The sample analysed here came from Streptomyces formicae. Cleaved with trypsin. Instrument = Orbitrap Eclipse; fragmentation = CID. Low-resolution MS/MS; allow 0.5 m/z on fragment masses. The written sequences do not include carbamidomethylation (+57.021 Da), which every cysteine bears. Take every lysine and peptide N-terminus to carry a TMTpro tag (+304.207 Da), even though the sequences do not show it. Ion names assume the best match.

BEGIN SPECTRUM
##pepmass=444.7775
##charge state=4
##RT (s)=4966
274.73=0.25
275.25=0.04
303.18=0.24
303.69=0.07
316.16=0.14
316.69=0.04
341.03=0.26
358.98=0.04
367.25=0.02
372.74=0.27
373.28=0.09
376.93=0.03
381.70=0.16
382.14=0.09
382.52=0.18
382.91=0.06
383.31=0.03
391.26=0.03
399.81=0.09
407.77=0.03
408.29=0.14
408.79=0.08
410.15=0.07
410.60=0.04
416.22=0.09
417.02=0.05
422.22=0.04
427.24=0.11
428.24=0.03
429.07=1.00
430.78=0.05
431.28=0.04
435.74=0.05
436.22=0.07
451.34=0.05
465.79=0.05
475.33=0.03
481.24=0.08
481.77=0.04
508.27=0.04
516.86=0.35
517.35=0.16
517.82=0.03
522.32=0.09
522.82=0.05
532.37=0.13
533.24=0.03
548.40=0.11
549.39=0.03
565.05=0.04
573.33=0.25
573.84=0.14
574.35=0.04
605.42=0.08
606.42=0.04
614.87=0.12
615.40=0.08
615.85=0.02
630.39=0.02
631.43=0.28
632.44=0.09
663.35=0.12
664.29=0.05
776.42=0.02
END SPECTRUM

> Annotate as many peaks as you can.
451.34: y1 +K | 548.40: y2 +P | 274.73: y2^2 | 605.42: y3 +G | 303.18: y3^2 | 481.24: y6^2 +DLQ | 516.86: y7^2 +A | 573.33: y8^2 +L | 475.33: b2 +AV | 532.37: b3 +G | 631.43: b4 +V | 408.29: b6^2 +LA | 522.32: b8^2 +DL | 614.87: b10^2 +QG | 663.35: b11^2 +P | 533.24: b3 isotope | 549.39: y2 isotope | 606.42: y3 isotope | 632.44: b4 isotope

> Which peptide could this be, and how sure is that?
AVGVLADLQGPK 0.99

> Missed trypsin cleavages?
No missed sites.

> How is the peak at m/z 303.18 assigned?
mz=303.18; ion=y3^2; description=the last 3 residues (GPK), charge 2+

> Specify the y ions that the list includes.
y1, y2, y3, y6, y7 and y8.

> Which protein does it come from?
Pyruvate kinase (KY5_5549c, A0A291QGB3), residues 60 to 71.